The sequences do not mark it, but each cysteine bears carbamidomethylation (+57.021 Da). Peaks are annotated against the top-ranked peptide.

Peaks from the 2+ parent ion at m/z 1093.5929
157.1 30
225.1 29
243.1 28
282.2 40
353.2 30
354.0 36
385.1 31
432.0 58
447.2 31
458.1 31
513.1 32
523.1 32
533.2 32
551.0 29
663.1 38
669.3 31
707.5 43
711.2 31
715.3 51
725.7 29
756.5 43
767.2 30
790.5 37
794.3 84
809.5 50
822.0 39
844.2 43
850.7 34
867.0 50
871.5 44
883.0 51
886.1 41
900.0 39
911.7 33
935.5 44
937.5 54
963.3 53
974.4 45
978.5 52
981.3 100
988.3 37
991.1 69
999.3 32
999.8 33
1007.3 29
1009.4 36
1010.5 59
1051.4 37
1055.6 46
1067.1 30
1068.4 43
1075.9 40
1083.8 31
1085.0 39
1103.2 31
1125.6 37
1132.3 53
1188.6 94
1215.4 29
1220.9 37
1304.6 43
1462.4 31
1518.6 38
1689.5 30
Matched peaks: 432.0 y4+ | 533.2 y5+ +T | 974.4 y10+ | 1188.6 y12+ +TL | 1518.6 y15+ +NTD | 157.1 y1-H2O+ | 225.1 b2-NH3+ | 353.2 b3-NH3+ | 981.3 b10-NH3+
Call: QIQGAGLNTDTLITAGVTSGLR
Assignment confidence: 0.90
Modifications: none
Chemical formula: C92H160N28O33
Calculated mass: 2185.1703 Da
Error: +0.5 ppm
Matched intensity: 17%
Cleavages seen: 5 of 21
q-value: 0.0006
Source protein: ABC-1 (Tery_2512, Q111V6)
Residues: 263-284

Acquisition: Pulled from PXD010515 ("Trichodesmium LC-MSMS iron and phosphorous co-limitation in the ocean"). Sample origin: Trichodesmium erythraeum IMS101. Sample conditions: strain: IMS101. Digested with trypsin. The mass spectrometer was Orbitrap Fusion. Fragment m/z values are accurate only to about 0.5.